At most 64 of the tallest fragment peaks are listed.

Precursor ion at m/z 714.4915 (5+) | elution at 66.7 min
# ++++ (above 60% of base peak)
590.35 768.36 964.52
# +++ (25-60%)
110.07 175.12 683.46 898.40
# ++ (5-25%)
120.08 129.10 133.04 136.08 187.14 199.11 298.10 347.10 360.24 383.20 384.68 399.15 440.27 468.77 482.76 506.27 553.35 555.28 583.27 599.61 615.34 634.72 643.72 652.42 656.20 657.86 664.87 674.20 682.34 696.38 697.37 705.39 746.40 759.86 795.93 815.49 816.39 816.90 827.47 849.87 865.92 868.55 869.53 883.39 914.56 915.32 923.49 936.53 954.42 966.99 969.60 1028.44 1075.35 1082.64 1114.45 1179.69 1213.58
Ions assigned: 110.07 H immonium; 133.04 C(cam) immonium; 175.12 y(1); 298.10 b(2); 347.10 internal C(cam)AD; 384.68 y(6)++; 399.15 internal PEGD; 583.27 internal PEGDAL; 634.72 b(12)-H2O++; 643.72 b(12)++; 656.20 b(5)-H2O; 674.20 b(5); 768.36 y(6); 849.87 y(15)++; 883.39 y(7); 898.40 y(16)++; 915.32 b(8); 954.42 y(8); 1075.35 b(9); 1114.45 y(9)
First choice: HC(cam)EC(cam)SPGSC(cam)GPGLDC(cam)VPEGDALVC(cam)ADPC(cam)QAHR
P(correct): 90%
Also possible: nothing close
Modifications: carbamidomethylation on C2, carbamidomethylation on C4, carbamidomethylation on C9, carbamidomethylation on C15, carbamidomethylation on C24 and carbamidomethylation on C28
Elemental formula: C140H218N46O52S6
Calculated monoisotopic mass: 3567.4152 Da
Explained intensity: 35%
Backbone bonds with an ion: 12 of 31
Source protein: Uromodulin (UMOD, P07911)
Location: 147-178

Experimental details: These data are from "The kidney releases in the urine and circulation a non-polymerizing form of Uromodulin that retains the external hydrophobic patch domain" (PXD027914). The sample under study is from Homo sapiens. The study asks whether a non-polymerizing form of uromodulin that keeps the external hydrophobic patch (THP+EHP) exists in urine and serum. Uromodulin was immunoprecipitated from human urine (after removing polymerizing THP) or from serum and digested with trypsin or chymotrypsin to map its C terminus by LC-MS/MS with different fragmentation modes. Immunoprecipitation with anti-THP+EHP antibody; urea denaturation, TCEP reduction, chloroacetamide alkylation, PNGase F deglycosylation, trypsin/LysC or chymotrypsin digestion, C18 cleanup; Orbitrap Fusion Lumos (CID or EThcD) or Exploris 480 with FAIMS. Sample details: material: urine; method: Orbitrap Exploris 480, FAIMS 3 compensation voltages, 180 min gradient. Digestion of the proteins employed trypsin. Fragmentation was done with HCD.